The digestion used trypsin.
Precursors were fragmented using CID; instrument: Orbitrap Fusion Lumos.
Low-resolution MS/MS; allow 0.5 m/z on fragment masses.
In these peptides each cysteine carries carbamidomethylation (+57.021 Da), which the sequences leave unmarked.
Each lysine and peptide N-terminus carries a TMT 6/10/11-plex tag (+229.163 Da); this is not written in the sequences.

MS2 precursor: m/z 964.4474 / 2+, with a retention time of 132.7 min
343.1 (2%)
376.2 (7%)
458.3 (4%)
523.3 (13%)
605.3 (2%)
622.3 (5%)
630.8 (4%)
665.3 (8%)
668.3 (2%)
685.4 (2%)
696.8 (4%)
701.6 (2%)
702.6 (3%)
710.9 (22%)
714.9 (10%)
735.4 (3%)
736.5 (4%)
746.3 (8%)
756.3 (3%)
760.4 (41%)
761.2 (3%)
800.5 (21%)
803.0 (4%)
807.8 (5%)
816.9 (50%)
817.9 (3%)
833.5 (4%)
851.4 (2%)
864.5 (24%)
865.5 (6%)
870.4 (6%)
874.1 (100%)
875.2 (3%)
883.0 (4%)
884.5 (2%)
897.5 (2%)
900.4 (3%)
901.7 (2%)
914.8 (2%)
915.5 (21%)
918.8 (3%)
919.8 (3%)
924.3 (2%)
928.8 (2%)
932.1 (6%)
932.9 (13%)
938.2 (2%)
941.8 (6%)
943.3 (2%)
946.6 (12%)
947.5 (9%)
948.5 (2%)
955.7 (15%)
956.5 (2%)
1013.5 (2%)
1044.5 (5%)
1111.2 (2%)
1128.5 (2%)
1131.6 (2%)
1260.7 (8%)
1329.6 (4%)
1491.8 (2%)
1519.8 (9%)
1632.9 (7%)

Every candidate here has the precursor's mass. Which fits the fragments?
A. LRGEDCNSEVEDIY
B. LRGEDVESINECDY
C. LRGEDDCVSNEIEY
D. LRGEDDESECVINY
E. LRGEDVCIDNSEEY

The answer is D. Matched b and y ions per candidate: 6 for A, 7 for B, 7 for C, 18 for D and 7 for E.

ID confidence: 99%
What each peak is: y5 = 668.3, y7 = 884.5, y8 = 1013.5, y9 = 1128.5, b4 = 685.4, b5 = 800.5, b6 = 915.5, b7 = 1044.5, b8 = 1131.6, b9 = 1260.7, b9++ = 630.8, b10++ = 710.9, b11 = 1519.8, b11++ = 760.4, b12 = 1632.9, b12++ = 816.9, b13++ = 874.1, b6-H2O = 897.5, a11 = 1491.8, precursor-H2O++ = 955.7